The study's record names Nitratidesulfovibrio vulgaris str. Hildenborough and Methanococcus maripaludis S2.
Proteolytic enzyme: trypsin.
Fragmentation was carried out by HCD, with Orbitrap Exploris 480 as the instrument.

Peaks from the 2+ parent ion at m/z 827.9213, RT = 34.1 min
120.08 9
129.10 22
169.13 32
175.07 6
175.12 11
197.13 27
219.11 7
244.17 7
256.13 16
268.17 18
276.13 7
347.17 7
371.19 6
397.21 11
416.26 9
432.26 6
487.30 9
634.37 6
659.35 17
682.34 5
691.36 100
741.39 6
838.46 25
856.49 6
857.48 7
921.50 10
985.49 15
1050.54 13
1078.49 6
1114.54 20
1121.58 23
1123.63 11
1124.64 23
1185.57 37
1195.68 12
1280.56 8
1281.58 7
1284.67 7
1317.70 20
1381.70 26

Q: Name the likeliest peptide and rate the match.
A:
- SSVPVAEM(+15.99)FGFAGAIR (confidence 0.99)

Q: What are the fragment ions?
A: 175.12 [y1]; 416.26 [y4]; 487.30 [y5]; 634.37 [y6]; 838.46 [y8]; 985.49 [y9]; 1114.54 [y10]; 1185.57 [y11]; 1381.70 [y13]; 691.36 [y13²⁺]; 175.07 [b2]; 371.19 [b4]; 1050.54 [y10-CH4SO]; 1121.58 [y11-CH4SO]; 1317.70 [y13-CH4SO]; 659.35 [y13-CH4SO²⁺]; 682.34 [y13-H2O²⁺]; 256.13 [b3-H2O]; 169.13 [int. VP-CO]; 197.13 [int. VP]; 219.11 [int. FA]; 268.17 [int. PVA]; 276.13 [int. GFA]; 397.21 [int. PVAE]; 120.08 [immonium F]